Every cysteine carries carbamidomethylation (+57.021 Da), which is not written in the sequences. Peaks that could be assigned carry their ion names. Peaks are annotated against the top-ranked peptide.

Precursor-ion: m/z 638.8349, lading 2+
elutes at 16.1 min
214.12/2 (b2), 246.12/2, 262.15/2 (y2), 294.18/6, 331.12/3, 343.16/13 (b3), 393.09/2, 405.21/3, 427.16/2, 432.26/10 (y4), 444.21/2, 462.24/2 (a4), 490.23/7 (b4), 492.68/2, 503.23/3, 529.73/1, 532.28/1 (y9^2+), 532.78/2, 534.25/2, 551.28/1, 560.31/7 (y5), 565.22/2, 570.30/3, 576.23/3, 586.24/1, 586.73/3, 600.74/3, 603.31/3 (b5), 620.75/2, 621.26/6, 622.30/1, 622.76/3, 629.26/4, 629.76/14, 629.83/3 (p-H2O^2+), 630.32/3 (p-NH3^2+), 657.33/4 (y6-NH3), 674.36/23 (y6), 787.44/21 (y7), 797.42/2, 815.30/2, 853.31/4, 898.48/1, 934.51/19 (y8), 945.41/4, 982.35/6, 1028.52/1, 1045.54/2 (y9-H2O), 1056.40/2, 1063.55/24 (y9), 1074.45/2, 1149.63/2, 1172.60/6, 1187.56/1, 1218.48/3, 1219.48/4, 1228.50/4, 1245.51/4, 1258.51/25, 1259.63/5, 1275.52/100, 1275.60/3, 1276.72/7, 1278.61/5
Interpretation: NVEFLNQGISR - 99%
Modifications: none
Elemental formula: C55H89N17O18
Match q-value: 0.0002
Precursor neutral mass: 1275.655 Da

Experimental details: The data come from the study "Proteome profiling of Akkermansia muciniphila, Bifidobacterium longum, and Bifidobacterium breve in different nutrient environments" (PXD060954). Source organism: Akkermansia muciniphila ATCC BAA-835. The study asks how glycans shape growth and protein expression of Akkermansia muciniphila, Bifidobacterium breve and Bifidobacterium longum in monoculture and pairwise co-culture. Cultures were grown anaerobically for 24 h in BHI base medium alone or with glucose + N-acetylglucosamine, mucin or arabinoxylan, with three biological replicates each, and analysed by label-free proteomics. Proteins were cut into peptides with trypsin. The spectra were recorded on timsTOF Pro.